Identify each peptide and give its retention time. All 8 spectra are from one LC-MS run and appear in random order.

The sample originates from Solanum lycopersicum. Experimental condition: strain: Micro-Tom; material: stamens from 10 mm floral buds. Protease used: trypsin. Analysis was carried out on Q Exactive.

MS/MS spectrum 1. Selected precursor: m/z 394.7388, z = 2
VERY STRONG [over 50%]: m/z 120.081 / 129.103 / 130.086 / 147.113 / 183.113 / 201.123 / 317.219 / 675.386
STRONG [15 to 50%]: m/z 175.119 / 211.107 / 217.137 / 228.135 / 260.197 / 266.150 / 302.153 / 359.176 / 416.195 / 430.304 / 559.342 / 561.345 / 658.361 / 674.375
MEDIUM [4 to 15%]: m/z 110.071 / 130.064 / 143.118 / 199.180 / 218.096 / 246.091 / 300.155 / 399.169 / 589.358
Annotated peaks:
129.103,y1-18
130.086,y1-17
147.113,y1
211.107,b2-17
218.096,NM-28 internal
228.135,b2
246.091,NM internal
260.197,y2
302.153,MIG internal
317.219,y3
359.176,b3
416.195,NMIG internal
430.304,y4
561.345,y5
658.361,y6-17
675.386,y6
ID: LNMIGIK
Posterior probability: 99%
Other possibilities: -
Elution time: 56.2 minutes

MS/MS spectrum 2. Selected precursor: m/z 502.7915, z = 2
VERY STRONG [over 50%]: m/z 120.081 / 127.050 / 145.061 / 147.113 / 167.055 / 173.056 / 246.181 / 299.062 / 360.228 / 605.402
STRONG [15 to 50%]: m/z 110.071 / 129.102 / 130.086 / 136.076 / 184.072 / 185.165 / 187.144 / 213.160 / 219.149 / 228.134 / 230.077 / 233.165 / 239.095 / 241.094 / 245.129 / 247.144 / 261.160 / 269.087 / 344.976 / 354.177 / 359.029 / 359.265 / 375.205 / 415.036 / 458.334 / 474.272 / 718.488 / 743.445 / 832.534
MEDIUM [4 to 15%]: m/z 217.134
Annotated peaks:
120.081,Imm-F
129.102,y1-18
130.086,y1-17
145.061,a2
147.113,y1
173.056,b2
185.165,VL-28 internal
213.160,VL internal
219.149,FV-28 internal
228.134,GGL internal
230.077,b3
233.165,LF-28 internal
246.181,y2
247.144,FV internal
261.160,LF internal
269.087,b4-18
359.265,y3
360.228,LFV internal
375.205,GGLF internal
458.334,y4
605.402,y5
718.488,y6
832.534,y8
ID: GDGGLFVLVK
Posterior probability: 99%
Other possibilities: -
Elution time: 77.3 minutes

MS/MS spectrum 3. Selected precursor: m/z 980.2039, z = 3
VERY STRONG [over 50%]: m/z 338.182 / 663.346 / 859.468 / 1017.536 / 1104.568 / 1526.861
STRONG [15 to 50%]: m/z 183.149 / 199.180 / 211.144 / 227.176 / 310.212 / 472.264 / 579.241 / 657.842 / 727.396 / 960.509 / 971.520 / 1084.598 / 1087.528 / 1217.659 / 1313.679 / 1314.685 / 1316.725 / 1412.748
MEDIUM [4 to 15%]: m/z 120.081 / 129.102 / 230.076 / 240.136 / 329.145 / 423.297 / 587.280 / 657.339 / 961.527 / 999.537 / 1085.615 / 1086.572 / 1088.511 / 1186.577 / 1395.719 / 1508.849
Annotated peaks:
120.081,Imm-F
183.149,PI-28 internal
199.180,a2
211.144,PI internal
227.176,b2
230.076,ND internal
310.212,VPI internal
329.145,NDV internal
338.182,y2
423.297,PIVL internal
587.280,PFIND internal
657.339,b11^2
657.842,b11^2 isotope
663.346,y5
727.396,b6
859.468,y7
960.509,y8
961.527,b17^2
971.520,b8
999.537,y9-18
1017.536,y9
1084.598,b9
1086.572,y10-18
1087.528,y10-17
1104.568,y10
1217.659,y11
1313.679,b11
1314.685,b11 isotope
1316.725,y12
1395.719,b12-17
1412.748,b12
1508.849,y14-18
1526.861,y14
ID: IIEKENPFINDVPIVLSGTPVPLDYR
Posterior probability: 99%
Other possibilities: -
Elution time: 100.3 minutes

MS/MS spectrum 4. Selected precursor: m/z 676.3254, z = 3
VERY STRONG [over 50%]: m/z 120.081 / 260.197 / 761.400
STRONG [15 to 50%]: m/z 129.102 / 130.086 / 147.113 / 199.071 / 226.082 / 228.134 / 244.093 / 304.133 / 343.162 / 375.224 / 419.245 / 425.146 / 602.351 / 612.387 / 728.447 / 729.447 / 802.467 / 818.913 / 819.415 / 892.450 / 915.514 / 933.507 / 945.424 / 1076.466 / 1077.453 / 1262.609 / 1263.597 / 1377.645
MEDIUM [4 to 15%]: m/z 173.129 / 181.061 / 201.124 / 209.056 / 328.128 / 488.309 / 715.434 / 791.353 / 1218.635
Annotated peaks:
120.081,Imm-F
129.102,y1-18
130.086,y1-17
147.113,y1
173.129,SI-28 internal
201.124,SI internal
226.082,b2-18
228.134,IN internal
244.093,b2
260.197,y2
343.162,NLD internal
375.224,y3
488.309,y4
602.351,y5
715.434,y6
761.400,y13^2
791.353,b6-18
802.467,y7
818.913,y14^2
819.415,y14^2 isotope
892.450,y15^2
933.507,y8
945.424,b8-18
1076.466,b9-18
1077.453,b9-17
ID: ENFDFRPGMMSINLDLK
Posterior probability: 90%
Other possibilities: -
Elution time: 89.2 minutes

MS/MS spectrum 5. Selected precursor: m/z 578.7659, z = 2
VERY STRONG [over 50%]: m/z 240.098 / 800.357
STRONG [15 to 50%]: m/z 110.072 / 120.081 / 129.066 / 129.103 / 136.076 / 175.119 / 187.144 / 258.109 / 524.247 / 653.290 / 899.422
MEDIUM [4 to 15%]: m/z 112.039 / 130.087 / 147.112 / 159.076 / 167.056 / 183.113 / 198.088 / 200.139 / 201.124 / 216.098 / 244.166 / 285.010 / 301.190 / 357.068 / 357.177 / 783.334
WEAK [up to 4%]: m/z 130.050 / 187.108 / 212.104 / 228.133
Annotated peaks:
120.081,Imm-F
130.050,b1
136.076,Imm-Y
175.119,y1
200.139,QV-28 internal
228.133,QV internal
240.098,b2-18
258.109,b2
357.177,b3
524.247,y4
653.290,y5
783.334,y6-17
800.357,y6
899.422,y7
ID: (ac)-SQVFEGYER
Posterior probability: 99%
Other possibilities: -
Elution time: 60.9 minutes

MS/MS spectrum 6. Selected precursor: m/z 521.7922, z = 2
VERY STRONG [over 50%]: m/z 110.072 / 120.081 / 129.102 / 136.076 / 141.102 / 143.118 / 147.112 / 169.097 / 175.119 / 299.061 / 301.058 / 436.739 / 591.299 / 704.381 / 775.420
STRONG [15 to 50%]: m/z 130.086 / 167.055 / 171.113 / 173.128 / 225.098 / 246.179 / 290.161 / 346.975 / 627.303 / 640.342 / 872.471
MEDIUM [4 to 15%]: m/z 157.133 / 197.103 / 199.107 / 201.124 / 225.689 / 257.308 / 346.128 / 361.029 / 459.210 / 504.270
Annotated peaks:
129.102,y1-18
130.086,y1-17
143.118,a2
147.112,y1
171.113,b2
246.179,y2
436.739,y8^2
459.210,LSEE internal
504.270,y4
591.299,y5
704.381,y6
775.420,y7
872.471,y8
ID: VAPALSEEVK
Posterior probability: 99%
Other possibilities: -
Elution time: 41.8 minutes

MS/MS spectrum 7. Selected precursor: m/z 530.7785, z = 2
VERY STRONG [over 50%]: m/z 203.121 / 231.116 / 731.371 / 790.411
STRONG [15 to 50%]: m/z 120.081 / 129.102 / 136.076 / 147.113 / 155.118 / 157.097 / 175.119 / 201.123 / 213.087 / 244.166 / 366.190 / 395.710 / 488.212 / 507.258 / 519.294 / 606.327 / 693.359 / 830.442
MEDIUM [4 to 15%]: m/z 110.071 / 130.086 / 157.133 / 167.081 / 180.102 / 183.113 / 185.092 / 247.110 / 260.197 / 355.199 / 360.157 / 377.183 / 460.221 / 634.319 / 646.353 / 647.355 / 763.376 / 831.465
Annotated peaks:
120.081,Imm-F
129.102,y1-18
130.086,y1-17
147.113,y1
185.092,PD-28 internal
203.121,a2
213.087,PD internal
231.116,b2
244.166,y2
355.199,y3-17
360.157,PDF internal
366.190,y6^2
488.212,PDFQ internal
519.294,y4
634.319,y5
731.371,y6
830.442,y7
ID: VMVPDFQPK
Posterior probability: 99%
Other possibilities: -
Likely also present: VGIPSVSC(cam)LK (2+), giving b2 157.097, y2 260.197, y4 507.258, y5 606.327, y6 693.359, y7 790.411
Elution time: 60.3 minutes

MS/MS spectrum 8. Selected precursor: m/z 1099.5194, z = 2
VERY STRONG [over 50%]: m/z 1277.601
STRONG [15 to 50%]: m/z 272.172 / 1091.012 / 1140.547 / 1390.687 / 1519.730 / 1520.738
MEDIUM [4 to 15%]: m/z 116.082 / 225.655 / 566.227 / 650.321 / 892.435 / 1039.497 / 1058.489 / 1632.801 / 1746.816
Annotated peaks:
272.172,y2
566.227,b5
650.321,y5
892.435,y7
1039.497,y8
1058.489,b9
1091.012,precursor-17^2
1140.547,y9
1277.601,y10
1390.687,y11
1519.730,y12
1520.738,y12 isotope
1632.801,y13
ID: YSNSNIEIHTFNQSQYPR
Posterior probability: 99%
Other possibilities: -
Elution time: 54.5 minutes